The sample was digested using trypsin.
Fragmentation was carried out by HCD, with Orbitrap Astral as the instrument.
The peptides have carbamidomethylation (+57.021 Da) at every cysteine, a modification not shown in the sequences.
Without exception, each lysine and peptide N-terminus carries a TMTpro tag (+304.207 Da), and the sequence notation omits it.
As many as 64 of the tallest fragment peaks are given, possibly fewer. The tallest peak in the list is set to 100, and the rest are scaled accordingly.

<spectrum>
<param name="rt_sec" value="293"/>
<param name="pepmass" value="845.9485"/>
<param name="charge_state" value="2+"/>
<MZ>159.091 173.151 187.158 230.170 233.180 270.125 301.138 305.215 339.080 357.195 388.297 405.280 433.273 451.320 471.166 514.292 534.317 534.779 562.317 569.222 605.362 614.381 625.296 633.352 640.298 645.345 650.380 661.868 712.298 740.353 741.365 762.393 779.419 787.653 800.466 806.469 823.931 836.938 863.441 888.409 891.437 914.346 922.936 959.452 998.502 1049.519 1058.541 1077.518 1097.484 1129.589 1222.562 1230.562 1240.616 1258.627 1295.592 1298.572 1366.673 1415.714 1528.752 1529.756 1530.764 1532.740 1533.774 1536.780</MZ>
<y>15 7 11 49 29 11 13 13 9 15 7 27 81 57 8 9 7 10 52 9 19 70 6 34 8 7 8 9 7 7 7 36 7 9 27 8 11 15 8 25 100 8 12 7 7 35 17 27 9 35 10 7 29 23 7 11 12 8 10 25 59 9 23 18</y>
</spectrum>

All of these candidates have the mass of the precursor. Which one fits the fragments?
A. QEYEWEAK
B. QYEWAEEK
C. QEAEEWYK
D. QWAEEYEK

C. Matches (b and y ions) = 5 for A, 3 for B, 12 for C and 3 for D.

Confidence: 0.99
Interpreted peaks: imm W (159.09), tag ion (305.22), a(1) (405.28), b(1) (433.27), y(1) (451.32), a(2) (534.32), b(2) (562.32), a(3) (605.36), y(2) (614.38), b(3) (633.35), b(4) (762.39), y(3) (800.47), parent-H2O^2+ (836.94), a(5) (863.44), b(5) (891.44), a(6) (1049.52), y(5) (1058.54), b(6) (1077.52), y(6) (1129.59), b(7)-H2O (1222.56), y(7)-H2O (1240.62), y(7) (1258.63)